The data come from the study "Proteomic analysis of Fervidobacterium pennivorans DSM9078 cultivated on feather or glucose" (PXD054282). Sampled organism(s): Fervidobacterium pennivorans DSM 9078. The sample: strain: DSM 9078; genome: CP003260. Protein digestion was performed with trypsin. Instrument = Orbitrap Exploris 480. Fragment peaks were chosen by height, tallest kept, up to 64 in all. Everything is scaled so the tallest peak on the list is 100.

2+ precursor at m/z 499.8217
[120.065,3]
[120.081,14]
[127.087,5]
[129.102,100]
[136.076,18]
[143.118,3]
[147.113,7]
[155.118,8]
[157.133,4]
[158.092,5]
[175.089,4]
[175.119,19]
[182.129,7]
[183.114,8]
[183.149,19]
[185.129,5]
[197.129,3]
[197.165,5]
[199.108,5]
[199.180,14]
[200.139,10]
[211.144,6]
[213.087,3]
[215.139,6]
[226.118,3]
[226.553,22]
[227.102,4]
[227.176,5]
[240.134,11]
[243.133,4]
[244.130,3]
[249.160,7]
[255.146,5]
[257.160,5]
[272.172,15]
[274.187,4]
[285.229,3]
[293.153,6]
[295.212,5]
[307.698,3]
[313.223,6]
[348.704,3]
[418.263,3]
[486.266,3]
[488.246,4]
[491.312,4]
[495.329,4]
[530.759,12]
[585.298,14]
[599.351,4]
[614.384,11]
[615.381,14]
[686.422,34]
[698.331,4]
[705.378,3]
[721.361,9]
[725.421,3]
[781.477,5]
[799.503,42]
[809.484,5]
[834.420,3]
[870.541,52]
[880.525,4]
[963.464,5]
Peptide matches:
1. KAIADILVR, probability 0.99
Mods: none | Calculated monoisotopic mass: 997.6284 Da | Precursor error: +0.4 ppm | Explained intensity: 34% | Bonds covered: 6 of 8 | Neutral mass: 997.629 Da
Labelled peaks: y1-17 (158.092), y1 (175.119), b2-18 (182.129), b2-17 (183.114), b2 (200.139), y2-17 (257.160), y2 (274.187), a3 (285.229), b3-18 (295.212), b3 (313.223), precursor-17^2 (491.312), y5 (615.381), y6 (686.422), y7 (799.503), y8 (870.541)
Probably co-isolated: ITDRIPLTPSEPR, 3+, precursor 498.95. Ions: b2 (215.139), y2 (272.172), b4 (486.266), y4 (488.246), y5 (585.298), b5 (599.351), b7 (809.484)